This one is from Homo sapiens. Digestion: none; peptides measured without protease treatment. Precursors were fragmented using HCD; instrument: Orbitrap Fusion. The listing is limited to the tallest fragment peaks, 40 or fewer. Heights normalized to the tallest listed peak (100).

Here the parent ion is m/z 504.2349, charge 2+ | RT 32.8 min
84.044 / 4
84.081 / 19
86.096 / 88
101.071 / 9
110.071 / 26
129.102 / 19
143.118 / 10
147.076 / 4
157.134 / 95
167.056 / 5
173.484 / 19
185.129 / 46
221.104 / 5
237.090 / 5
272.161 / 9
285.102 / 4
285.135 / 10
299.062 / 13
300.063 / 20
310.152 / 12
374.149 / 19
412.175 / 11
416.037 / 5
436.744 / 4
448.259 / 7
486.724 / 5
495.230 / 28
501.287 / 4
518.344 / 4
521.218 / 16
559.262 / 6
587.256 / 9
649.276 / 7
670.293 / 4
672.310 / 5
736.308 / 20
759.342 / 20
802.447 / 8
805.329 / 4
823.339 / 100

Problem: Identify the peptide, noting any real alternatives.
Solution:
  ALSSQFHM[+15.9949]A: 99%

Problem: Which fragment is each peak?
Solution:
84.044 → Imm-Q-NH3
86.096 → Imm-L/I
101.071 → Imm-Q
110.071 → Imm-H
157.134 → a_2
185.129 → b_2
237.090 → y_2
272.161 → b_3
285.102 → int(HM[+15.9949])
285.135 → int(FH)
310.152 → y_3-CH4SO
374.149 → y_3
412.175 → y_7++
495.230 → parent-H2O++
521.218 → y_4
649.276 → y_5
672.310 → y_6-CH4SO
736.308 → y_6
759.342 → y_7-CH4SO
805.329 → y_7-H2O
823.339 → y_7

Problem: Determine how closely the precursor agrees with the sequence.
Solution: +1.0 ppm, based on a calculated m/z of 504.2344.

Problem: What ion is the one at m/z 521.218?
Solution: Ion y_4 is the peak at m/z 521.218: the last 4 residues (FHMA), charge 1+.

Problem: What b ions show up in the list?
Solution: b2 and b3.